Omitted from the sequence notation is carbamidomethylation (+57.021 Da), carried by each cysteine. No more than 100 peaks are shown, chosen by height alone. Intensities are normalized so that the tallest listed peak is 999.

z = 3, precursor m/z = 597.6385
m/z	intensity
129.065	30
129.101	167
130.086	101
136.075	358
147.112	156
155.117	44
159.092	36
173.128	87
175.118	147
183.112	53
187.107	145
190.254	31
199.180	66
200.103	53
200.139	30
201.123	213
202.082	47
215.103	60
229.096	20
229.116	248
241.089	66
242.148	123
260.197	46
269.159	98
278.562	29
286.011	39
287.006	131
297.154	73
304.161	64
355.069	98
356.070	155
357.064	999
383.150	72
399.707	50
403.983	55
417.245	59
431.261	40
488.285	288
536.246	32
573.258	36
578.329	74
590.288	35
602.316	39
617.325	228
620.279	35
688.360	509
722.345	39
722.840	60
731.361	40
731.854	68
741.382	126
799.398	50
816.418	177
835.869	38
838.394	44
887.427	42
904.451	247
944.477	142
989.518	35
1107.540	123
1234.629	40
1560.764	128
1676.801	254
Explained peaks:
- y1, 175.12
- y2, 304.16
- y3, 417.25
- y4, 488.29
- y5, 617.33
- y6, 688.36
- y7, 816.42
- y9, 944.48
- y10, 1107.54
- b3, 202.08
- b9, 904.45
- y7-NH3, 799.40
- y7-H2O++, 399.71
- b4-H2O, 297.15
- b9-NH3, 887.43
- imm Y, 136.08
Rank 1: GGSIQLQYGAQAEAIER, 0.99
Formula: C76H123N23O27 | Monoisotopic mass: 1789.8959 Da | Backbone bonds with an ion: 11 of 16 | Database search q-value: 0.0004 | Measured neutral mass: 1789.894 Da | Order not shown by the fragments: G1-S3, I4-Q7

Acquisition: The sample under study is from Flavobacterium johnsoniae. Recorded for this sample: strain: CJ1827 (streptomycin-resistant derivative of ATCC 17061); material: cell lysate; medium: Casitone Yeast Extract (CYE); extract: anti-GFP co-immunoprecipitation after DSSO cross-linking. Digest: trypsin. Note that the instrument was Q Exactive Plus. The peak lists were processed by MaxQuant, which moves fragments of known charge to their 1+ m/z.